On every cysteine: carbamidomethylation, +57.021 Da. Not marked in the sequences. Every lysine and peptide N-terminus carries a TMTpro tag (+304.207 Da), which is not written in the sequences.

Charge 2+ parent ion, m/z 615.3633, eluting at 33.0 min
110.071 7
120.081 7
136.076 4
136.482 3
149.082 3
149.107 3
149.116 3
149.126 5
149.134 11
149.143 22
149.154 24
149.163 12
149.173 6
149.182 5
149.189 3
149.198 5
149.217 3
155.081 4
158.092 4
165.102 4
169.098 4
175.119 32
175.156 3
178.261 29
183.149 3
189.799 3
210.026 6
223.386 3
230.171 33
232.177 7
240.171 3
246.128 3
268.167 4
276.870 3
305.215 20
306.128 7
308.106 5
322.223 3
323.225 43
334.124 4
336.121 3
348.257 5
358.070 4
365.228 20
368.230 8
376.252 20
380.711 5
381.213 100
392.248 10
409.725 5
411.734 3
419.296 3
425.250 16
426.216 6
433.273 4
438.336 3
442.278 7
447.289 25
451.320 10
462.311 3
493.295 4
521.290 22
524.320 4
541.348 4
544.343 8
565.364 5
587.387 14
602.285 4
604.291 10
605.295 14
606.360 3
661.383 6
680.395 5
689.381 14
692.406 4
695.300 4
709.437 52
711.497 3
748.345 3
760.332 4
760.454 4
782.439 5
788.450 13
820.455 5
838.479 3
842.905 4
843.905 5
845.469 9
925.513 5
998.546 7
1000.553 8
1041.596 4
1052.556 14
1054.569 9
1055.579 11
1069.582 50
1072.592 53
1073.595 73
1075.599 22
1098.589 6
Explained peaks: 158.092 y1-NH3, 175.119 y1, 305.215 intact tag, 368.230 y3-NH3, 392.248 b1, 425.250 y4-NH3, 442.278 y4, 493.295 a2, 521.290 b2, 524.320 y5-NH3, 541.348 y5, 606.360 parent-H2O++, 661.383 a4, 689.381 b4, 692.406 y7-NH3, 709.437 y7, 760.454 a5, 788.450 b5, 838.479 y8, 845.469 b6
First choice: SEPAVGPLR 99%
Modifications: only the fixed ones
Calculated mass: 1228.7100 Da
Mass error: +1.6 ppm
Bonds covered: 6 of 8
Organism: Mus musculus
Observed mass: 1228.712 Da
Residues the ladder does not order: P3-A4, P7-L8

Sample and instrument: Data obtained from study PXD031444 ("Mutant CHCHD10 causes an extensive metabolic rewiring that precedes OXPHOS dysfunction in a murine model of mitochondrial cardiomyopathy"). Sample from Mus musculus. The sample: material: heart. The protease here was trypsin. The measurements used Orbitrap Fusion Lumos as the mass spectrometer and HCD for fragmentation.